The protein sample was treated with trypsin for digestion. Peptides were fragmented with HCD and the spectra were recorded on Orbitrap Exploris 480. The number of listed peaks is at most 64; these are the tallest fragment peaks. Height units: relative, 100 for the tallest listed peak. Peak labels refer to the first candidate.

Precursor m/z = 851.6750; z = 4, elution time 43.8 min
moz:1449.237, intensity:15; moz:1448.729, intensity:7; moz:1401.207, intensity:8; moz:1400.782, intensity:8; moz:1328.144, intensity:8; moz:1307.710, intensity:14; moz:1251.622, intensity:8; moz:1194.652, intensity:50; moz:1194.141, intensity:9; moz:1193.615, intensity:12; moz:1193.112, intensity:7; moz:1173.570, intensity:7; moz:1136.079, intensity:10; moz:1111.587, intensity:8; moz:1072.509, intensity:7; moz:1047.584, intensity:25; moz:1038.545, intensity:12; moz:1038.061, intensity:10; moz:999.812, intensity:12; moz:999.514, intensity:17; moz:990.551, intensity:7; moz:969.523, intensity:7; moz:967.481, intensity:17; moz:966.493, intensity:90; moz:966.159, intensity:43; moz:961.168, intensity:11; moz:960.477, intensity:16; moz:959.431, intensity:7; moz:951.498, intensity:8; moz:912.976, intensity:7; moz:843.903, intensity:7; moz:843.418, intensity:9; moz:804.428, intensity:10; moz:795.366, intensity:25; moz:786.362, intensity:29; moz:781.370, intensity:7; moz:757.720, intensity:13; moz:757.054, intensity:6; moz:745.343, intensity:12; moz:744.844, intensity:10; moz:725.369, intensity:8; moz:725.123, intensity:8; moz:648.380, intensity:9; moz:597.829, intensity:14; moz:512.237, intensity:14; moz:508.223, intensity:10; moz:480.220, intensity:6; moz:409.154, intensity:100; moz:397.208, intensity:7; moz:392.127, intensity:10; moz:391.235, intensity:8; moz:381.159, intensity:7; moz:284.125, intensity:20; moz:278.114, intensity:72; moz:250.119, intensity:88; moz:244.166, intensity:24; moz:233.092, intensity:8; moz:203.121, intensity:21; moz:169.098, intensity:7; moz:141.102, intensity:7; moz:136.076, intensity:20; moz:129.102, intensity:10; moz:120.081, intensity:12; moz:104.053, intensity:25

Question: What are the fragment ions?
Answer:
244.17 → y2 +PK
391.24 → y3 +F
648.38 → y5 +KE
990.55 → y8 +TQI
1047.58 → y9 +G
1194.65 → y10 +F
597.83 → y10++
912.98 → y16++
969.52 → y17++ +L
1038.06 → y18++ +H
1111.59 → y19++ +F
1193.11 → y20++ +Y
1448.73 → y25++
966.16 → y25+++
278.11 → b2 +NY
409.15 → b3 +M
508.22 → b4 +V
129.10 → y1-H2O
392.13 → b3-NH3
781.37 → b13-H2O++
250.12 → a2
381.16 → a3
141.10 → internal-PA-CO
169.10 → internal-PA
284.13 → internal-PAD
397.21 → internal-PADL
512.24 → internal-PADLD
104.05 → M immonium
120.08 → F immonium
136.08 → Y immonium
966.49 → y25+++ iso1
1193.62 → y20++ iso1
1449.24 → y25++ iso1

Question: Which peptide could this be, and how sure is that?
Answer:
#1 NYMVPADLDYFHLTSNNTIFGTQIKEFPK (99%)

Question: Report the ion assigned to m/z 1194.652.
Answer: m/z 1194.652 is labelled y10, which refers to the last 10 residues (FGTQIKEFPK), charge 1+.

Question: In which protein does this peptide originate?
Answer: Phosphoserine aminotransferase (serC, F0RCS5, Cellulophaga lytica), residues 131 to 159.

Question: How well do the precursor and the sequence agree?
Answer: We calculate m/z 851.6721, so the error is +3.4 ppm.